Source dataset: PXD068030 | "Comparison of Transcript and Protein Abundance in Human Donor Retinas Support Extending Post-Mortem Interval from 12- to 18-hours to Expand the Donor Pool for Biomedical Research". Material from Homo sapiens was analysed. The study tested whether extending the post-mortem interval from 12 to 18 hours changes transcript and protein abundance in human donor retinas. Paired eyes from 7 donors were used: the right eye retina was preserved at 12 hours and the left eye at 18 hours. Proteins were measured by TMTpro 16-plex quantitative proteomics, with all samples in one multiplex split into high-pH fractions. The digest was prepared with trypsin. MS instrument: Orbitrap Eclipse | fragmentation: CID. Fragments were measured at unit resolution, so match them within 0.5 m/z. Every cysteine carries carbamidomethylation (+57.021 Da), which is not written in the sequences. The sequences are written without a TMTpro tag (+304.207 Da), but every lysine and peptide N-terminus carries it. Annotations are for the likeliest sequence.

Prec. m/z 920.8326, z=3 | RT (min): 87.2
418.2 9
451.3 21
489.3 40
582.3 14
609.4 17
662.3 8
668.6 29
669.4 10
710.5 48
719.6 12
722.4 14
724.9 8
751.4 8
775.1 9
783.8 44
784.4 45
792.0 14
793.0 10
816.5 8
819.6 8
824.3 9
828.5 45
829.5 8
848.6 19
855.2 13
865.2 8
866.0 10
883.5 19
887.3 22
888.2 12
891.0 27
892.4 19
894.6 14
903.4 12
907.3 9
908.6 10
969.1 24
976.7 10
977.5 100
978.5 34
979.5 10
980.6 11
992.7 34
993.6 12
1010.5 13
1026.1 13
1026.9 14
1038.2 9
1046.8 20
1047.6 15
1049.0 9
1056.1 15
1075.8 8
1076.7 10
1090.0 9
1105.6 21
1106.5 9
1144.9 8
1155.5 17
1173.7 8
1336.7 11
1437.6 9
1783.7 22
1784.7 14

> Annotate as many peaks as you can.
451.3 is y1+ | 582.3 is y2+ | 710.5 is y3+ | 977.5 is y6+ | 489.3 is y6++ | 1105.6 is y7+ | 662.3 is y9++ | 418.2 is b1+ | 816.5 is b5+ | 1173.7 is b8+ | 1336.7 is b9+ | 1437.6 is b10+ | 719.6 is b10++ | 828.5 is b12++ | 1783.7 is b13+ | 892.4 is b13++ | 1026.1 is b16++ | 1090.0 is b17++ | 1049.0 is y16-H2O++ | 783.8 is b11-H2O++ | 819.6 is b12-H2O++ | 883.5 is b13-H2O++ | 1155.5 is b18++ or b8-H2O+ | 978.5 is y6+ isotope | 1106.5 is y7+ isotope | 1784.7 is b13+ isotope

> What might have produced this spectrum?
LLDGIQDNYTFAQPGIQMK, probability 0.99

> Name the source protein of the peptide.
TBC1 domain family member 22A (TBC1D22A, Q8WUA7), residues 370 to 388.

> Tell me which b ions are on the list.
b1, b5, b8, b9, b10, b12, b13, b16 and b17.

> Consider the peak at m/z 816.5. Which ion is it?
At m/z 816.5: b5+, corresponding to the first 5 residues (LLDGI), charge 1+.